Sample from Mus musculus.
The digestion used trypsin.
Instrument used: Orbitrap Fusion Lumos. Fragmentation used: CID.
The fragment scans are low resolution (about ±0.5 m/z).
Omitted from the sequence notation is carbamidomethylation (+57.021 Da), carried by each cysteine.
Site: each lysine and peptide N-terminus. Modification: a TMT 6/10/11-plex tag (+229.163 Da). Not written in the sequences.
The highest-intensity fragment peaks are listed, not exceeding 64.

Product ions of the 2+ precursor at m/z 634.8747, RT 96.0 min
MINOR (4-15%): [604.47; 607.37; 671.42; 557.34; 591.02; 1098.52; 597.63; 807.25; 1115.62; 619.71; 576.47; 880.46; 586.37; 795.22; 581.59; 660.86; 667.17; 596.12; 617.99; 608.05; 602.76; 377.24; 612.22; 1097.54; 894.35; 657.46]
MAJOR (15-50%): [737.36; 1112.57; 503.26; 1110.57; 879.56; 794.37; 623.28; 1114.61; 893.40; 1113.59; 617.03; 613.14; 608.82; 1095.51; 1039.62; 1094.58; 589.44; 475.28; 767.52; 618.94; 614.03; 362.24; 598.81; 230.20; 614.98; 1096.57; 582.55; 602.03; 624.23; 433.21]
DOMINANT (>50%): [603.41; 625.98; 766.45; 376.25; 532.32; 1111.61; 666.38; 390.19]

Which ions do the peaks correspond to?
- y4, 603.41
- precursor-H2O²⁺, 625.98
- y5, 766.45
- y1, 376.25
- y3, 532.32
- b3, 666.38
- b1, 390.19
- b4, 737.36
- b2, 503.26
- y6, 879.56
- b5, 794.37
- b6, 893.40
- y2 or a2, 475.28
- y5 M+1, 767.52
- a1, 362.24
- y4 M+1, 604.47
- y6 M+1, 880.46
- y4-NH3, 586.37
- b5 M+1, 795.22
- y1 M+1, 377.24
- b6 M+1, 894.35

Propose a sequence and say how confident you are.
CLYAGVK, near certain, 99%

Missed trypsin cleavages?
No missed sites.

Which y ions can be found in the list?
y1, y3, y4, y5 and y6.

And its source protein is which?
Glutamine synthetase (Glul, P15105), residues 183 to 189; it is shared, with other genes numbering 2.